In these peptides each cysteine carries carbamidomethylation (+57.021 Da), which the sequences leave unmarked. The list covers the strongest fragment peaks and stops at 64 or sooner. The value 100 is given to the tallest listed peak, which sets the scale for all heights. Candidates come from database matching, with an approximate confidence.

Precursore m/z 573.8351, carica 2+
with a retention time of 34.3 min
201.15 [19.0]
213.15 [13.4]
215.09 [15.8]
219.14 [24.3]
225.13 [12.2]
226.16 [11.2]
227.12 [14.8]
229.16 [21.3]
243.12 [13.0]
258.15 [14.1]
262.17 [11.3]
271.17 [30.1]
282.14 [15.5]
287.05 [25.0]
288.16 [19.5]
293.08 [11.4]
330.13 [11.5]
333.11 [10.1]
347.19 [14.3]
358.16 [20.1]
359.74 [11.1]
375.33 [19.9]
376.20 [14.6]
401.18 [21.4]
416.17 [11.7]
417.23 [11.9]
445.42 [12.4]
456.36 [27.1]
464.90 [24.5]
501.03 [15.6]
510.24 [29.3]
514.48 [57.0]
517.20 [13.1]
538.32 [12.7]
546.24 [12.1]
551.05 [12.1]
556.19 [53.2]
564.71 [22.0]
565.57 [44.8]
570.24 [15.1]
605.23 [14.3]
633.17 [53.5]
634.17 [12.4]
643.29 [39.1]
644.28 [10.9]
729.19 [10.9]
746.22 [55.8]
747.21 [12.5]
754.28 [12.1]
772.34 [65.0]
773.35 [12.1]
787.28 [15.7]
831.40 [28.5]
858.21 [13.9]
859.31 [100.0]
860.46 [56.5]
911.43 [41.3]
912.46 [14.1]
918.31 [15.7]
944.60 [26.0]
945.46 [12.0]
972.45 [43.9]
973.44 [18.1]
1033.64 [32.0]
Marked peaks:
y3	401.18
y5	643.29
y6	772.34
y7 2+	464.90
y8 2+	538.32
b2	219.14
b5	633.17
b6	746.22
b7	859.31
b8	972.45
y7-NH3	911.43
b3-NH3	358.16
a3	347.19
a5	605.23
a7	831.40
parent-H2O 2+	564.71
parent-NH3 2+	565.57
b5 13C	634.17
y5 13C	644.28
b6 13C	747.21
y6 13C	773.35
b7 13C	860.46
y7-NH3 13C	912.46
b8 13C	973.44
Proposed sequence: AFREEILIR - 0.99
Elemental formula: C52H87N15O14
Calculated mass: 1145.6557 Da
Precursor mass error: -0.0 ppm
Cleavages seen: 8 of 8
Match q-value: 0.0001
Protein's organism: Bacillus subtilis
Observed mass: 1145.656 Da
Residues the ladder does not order: none

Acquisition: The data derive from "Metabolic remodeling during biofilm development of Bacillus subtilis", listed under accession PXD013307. The sample is from Bacillus subtilis subsp. subtilis NCIB 3610 = ATCC 6051 = DSM 10. The sample: strain: NCIB 3610; material: pellicle biofilm cells; time: 32 h. The enzyme used for digestion was trypsin. Which fragmentation method? HCD. Low-resolution MS/MS; allow 0.5 m/z on fragment masses.